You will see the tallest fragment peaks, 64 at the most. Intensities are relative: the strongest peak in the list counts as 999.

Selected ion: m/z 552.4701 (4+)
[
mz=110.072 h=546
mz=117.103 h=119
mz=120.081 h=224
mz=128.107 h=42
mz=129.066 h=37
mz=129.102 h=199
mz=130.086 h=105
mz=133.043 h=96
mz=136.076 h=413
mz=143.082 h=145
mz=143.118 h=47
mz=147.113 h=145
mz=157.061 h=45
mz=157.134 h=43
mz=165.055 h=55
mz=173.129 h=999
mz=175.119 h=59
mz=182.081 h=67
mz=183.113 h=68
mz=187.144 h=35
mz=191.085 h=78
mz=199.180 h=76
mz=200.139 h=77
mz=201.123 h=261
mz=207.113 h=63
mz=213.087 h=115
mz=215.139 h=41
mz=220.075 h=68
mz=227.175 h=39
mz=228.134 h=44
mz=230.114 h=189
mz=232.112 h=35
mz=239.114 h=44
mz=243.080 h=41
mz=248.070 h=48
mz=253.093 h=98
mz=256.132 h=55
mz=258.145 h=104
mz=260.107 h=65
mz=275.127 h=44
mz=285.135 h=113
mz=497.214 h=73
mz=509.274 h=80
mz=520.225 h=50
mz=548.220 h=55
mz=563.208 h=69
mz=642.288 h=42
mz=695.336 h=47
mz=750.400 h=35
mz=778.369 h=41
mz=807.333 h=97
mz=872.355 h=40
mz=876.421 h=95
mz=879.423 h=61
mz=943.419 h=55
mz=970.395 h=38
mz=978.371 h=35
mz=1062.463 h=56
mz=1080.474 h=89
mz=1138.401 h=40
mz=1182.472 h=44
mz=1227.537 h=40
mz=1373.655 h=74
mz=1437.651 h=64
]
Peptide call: VC(+57.02)SMGDTHHPDYPFHDEY (probable, 90%)
Molecular formula: C96H127N25O32S2
Calculated mass: 2205.8520 Da
Mass error: -0.3 ppm
Share of listed intensity explained: 27%
Cleavages seen: 6 of 17
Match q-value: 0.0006
Precursor neutral mass: 2205.851 Da
Residues the ladder does not order: V1-C2, S3-H9, P10-D11, P13-F14, H15-E17
Fragment annotation: imm(H) 110.072, imm(F) 120.081, imm(C(cam)) 133.043, imm(Y) 136.076, y1 182.081, a2 232.112, b2 260.107, internal PFHD 497.214, y4 563.208, y6 807.333, y7 970.395, y9 1182.472

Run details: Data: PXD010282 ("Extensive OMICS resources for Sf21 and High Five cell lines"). The study covers Spodoptera frugiperda and Trichoplusia ni. Conditions of this sample: strain: Sf21; material: cells; extract: tryptic peptides, high pH reversed-phase prefractionated; method: MaxQuant Andromeda peak list, HCD FTMS. Proteolysis: trypsin. These are deconvoluted peaks, so an ion of higher charge, the precursor included, can appear at its 1+ m/z.